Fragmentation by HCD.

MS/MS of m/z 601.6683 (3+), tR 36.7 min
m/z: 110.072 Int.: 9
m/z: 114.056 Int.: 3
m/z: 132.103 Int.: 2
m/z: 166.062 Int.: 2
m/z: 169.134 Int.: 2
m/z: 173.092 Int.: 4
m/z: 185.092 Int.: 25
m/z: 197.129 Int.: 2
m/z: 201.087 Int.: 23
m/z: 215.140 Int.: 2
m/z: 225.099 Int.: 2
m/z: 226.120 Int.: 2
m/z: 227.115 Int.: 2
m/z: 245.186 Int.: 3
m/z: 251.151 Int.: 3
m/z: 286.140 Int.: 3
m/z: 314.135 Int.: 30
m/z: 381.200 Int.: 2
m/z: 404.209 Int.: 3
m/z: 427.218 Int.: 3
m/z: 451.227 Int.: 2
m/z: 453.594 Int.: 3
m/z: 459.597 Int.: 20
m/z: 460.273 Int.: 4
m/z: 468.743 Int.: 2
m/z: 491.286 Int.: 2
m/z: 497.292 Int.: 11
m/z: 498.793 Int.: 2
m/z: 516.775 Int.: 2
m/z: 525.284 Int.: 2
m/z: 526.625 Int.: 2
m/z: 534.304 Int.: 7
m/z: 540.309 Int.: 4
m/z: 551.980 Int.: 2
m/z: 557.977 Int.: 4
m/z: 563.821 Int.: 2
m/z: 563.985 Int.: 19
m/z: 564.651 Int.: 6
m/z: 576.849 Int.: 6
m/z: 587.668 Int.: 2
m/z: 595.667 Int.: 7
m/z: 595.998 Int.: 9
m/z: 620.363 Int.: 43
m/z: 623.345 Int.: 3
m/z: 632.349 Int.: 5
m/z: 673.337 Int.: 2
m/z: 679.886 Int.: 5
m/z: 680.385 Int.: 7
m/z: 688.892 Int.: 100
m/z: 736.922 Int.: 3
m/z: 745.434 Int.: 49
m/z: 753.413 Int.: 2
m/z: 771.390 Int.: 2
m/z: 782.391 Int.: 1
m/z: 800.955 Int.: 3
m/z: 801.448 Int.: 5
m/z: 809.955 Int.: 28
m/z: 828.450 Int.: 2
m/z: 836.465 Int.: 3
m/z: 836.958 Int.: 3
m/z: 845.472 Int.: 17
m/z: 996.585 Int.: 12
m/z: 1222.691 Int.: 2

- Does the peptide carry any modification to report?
  Modified: yes (acetylation on the N-terminus).

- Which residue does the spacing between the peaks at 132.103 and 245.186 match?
  The peaks are 113.083 apart, matching leucine or isoleucine (L/I) with residue mass 113.084.

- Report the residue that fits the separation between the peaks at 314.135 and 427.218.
  The spacing of 113.083 matches leucine or isoleucine (L/I), whose residue mass is 113.084.

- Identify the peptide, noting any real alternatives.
  [Acetyl]-AAEIHSRPQSSRPVLL [secure, 99%]

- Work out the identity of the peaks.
    110.072 H immonium
  114.056 b1
  132.103 y1
  169.134 int. PV-CO
  173.092 int. AE-CO
  185.092 b2
  197.129 int. PV
  201.087 int. AE
  225.099 int. HS
  226.120 int. PQ
  245.186 y2
  251.151 int. IH
  286.140 a3
  314.135 b3
  381.200 int. HSR
  404.209 b7²⁺
  427.218 b4
  497.292 y13³⁺
  498.793 y9²⁺
  540.309 y14³⁺
  563.985 y15³⁺
  576.849 y10²⁺
  595.667 prec-H2O³⁺
  595.998 prec-NH3³⁺
  620.363 y11²⁺
  673.337 b12-NH3²⁺
  679.886 y12-H2O²⁺
  680.385 y12-NH3²⁺
  688.892 y12²⁺
  736.922 y13-NH3²⁺
  745.434 y13²⁺
  771.390 b14-NH3²⁺
  800.955 y14-H2O²⁺
  801.448 y14-NH3²⁺
  809.955 y14²⁺
  836.958 y15-NH3²⁺
  845.472 y15²⁺
  996.585 y9
  1222.691 y11-NH3